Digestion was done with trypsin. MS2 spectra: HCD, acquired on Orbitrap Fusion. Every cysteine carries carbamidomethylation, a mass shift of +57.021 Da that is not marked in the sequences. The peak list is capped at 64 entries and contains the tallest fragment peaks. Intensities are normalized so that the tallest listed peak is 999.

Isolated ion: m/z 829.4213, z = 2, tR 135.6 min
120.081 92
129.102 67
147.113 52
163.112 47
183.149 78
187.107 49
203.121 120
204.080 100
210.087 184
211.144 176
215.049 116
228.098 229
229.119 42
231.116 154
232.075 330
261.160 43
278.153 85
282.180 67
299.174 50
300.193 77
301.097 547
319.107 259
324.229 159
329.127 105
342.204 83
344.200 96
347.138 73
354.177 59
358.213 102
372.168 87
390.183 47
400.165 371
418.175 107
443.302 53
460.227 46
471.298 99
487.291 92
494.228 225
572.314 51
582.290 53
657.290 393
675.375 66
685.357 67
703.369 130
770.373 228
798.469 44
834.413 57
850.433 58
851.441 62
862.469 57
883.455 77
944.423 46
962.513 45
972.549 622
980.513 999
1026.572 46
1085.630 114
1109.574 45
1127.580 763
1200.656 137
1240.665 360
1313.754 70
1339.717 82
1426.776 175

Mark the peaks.
147.113,y1 +K
278.153,y2 +M
494.228,y4 +SE
657.290,y5 +Y
770.373,y6 +I
883.455,y7 +L
980.513,y8 +P
1127.580,y9 +F
1240.665,y10 +I
1426.776,y12 +SV
232.075,b2 +AC
319.107,b3 +S
418.175,b4 +V
129.102,y1-H2O
1109.574,y9-H2O
301.097,b3-H2O
400.165,b4-H2O
204.080,a2
390.183,a4
183.149,int PL-CO
187.107,int SV
211.144,int PL
261.160,int IF
282.180,int SVI-H2O
300.193,int SVI
324.229,int PLI
329.127,int CSV-H2O
347.138,int CSV
358.213,int IFP
471.298,int IFPL
487.291,int PLIY
703.369,int PLIYSE
120.081,immonium F

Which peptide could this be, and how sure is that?
  ACSVIFPLIYSEMK - very high

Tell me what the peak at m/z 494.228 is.
For m/z 494.228, the assignment is y4: the last 4 residues (SEMK), charge 1+.